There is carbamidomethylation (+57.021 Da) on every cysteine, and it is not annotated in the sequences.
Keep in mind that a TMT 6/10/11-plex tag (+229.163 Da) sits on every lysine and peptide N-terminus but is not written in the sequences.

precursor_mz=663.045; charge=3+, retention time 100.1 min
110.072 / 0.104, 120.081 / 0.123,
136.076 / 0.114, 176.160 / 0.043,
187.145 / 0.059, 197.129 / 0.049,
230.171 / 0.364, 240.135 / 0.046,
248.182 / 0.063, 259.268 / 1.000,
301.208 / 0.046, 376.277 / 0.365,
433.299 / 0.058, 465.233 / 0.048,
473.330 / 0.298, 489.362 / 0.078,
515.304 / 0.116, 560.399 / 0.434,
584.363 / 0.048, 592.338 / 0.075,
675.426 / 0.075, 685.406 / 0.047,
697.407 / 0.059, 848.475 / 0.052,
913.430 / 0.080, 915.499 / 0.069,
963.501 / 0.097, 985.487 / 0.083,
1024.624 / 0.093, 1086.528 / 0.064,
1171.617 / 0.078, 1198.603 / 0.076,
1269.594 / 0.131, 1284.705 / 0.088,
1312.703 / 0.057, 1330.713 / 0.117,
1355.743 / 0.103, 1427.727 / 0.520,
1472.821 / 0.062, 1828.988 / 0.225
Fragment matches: 376.277 (y1) | 489.362 (y2) | 560.399 (y3) | 675.426 (y4) | 1472.821 (y11) | 301.208 (b1) | 515.304 (b3) | 848.475 (b6) | 985.487 (b7) | 1086.528 (b8) | 1312.703 (b10) | 1427.727 (b11) | 1284.705 (a10) | 465.233 (int(D(na)TIL)) | 120.081 (immonium F) | 230.171 (cleaved tag)
ID: AVDSVFDTILDALK, carrying a sodium ion in place of a proton (+21.982 Da) at an undetermined site
Posterior probability: 90%
Protein: DNA-binding protein HU 1 (hbs, P08821); Location: 24-37; Protein's organism: Bacillus subtilis; Observed mass: 1986.113 Da

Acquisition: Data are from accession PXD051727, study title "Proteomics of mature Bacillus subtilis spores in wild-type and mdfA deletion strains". The material is from Bacillus subtilis PY79. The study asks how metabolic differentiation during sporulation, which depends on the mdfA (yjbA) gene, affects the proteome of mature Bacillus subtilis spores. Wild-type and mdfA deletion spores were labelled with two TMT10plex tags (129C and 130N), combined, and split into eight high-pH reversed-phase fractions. Recorded for this sample: strain: PY79; material: mature spores; extract: high pH reversed-phase peptide fraction; fraction: 4. The proteins were cleaved with trypsin. Spectra from Orbitrap Fusion.